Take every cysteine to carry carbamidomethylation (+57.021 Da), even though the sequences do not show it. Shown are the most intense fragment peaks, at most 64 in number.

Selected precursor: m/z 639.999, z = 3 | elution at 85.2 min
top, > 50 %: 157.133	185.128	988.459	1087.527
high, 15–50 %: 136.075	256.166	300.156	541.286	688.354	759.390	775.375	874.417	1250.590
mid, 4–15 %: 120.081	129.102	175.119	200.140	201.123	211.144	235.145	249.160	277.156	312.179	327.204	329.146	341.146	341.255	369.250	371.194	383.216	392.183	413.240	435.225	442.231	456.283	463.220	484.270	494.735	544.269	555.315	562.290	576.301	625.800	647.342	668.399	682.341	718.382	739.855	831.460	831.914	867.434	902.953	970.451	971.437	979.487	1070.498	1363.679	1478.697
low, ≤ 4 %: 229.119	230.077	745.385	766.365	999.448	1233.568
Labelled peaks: 175.119 = y1 +R, 312.179 = y2 +H, 383.216 = y3 +A, 541.286 = y5 +GT, 688.354 = y6 +F, 759.390 = y7 +A, 874.417 = y8 +D, 988.459 = y9 +N, 494.735 = y9++, 1087.527 = y10 +V, 544.269 = y10++, 1250.590 = y11 +Y, 625.800 = y11++, 1363.679 = y12 +L, 682.341 = y12++, 1478.697 = y13 +D, 739.855 = y13++, 775.375 = y14++ +A, 831.914 = y15++ +L, 867.434 = y16++ +A, 902.953 = y17++ +A, 185.128 = b2 +LA, 256.166 = b3 +A, 369.250 = b4 +L, 555.315 = b6 +AD, 668.399 = b7 +L, 831.460 = b8 +Y, 371.194 = y7-H2O++, 970.451 = y9-H2O, 971.437 = y9-NH3, 1070.498 = y10-NH3, 1233.568 = y11-NH3, 766.365 = y14-H2O++, 157.133 = a2, 341.255 = a4, 201.123 = internal DL-CO, 229.119 = internal DL, 230.077 = internal ND, 249.160 = internal LY-CO, 277.156 = internal LY, 300.156 = internal LAD, 327.204 = internal AALA, 329.146 = internal VND, 392.183 = internal DLY, 413.240 = internal LADL, 463.220 = internal ADLY, 120.081 = immonium F, 136.075 = immonium Y
Interpretation: LAALADLYVNDAFGTAHR
Assignment confidence: 99%
Mods: none; Formula: C86H132N24O26; Calculated mass: 1916.9745 Da; Intensity explained: 90%; Source protein: Phosphoglycerate kinase (KIW84_010283, A0A9D5B9J8); Species: Pisum sativum; Precursor neutral mass: 1916.975 Da; Residues the ladder does not order: G14-T15

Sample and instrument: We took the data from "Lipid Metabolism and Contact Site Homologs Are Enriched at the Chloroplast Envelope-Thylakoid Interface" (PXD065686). The biological source of the sample is Lathyrus oleraceus. Experimental condition: material: chloroplast membrane fraction; extract: sucrose gradient membrane fraction, in-gel tryptic digest. Cleavage enzyme: trypsin. Instrument for these spectra: Orbitrap Eclipse.